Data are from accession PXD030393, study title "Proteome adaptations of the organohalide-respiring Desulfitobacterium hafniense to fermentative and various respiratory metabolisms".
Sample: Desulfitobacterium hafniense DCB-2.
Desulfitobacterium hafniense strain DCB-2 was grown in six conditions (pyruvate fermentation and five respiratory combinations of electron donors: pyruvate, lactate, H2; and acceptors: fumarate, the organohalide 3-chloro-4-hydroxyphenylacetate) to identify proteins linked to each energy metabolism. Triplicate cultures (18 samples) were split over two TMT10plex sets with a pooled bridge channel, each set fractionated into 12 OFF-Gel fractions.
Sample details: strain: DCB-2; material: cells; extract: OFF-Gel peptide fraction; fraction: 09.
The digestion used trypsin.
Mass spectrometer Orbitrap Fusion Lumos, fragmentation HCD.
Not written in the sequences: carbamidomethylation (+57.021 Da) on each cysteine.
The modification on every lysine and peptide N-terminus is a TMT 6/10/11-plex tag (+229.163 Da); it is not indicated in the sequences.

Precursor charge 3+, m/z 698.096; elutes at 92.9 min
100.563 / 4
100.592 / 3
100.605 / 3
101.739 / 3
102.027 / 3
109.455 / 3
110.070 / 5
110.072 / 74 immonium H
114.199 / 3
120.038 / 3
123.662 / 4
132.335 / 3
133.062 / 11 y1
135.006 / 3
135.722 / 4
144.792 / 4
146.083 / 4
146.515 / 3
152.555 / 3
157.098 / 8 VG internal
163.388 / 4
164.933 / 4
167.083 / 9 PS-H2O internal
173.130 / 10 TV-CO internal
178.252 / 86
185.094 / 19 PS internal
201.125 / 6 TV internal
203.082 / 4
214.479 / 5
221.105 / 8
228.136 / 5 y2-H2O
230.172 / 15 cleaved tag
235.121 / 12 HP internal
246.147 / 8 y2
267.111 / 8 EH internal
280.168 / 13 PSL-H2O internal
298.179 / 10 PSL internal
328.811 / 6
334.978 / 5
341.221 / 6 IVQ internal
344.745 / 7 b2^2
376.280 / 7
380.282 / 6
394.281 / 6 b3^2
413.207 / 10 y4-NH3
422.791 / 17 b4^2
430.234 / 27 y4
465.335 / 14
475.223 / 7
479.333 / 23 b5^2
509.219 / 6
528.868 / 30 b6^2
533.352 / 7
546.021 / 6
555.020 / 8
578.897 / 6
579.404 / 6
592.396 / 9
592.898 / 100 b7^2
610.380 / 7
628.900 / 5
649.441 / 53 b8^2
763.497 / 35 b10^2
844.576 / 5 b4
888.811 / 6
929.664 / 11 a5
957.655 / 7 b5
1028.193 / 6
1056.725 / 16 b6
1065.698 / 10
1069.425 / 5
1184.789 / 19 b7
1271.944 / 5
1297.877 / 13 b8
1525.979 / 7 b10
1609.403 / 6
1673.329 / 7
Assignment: KTVGIVQIVEHPSLN
Confidence: 0.99
Cleavages seen: 11 of 14
Species: Desulfitobacterium hafniense
Neutral mass: 2091.266 Da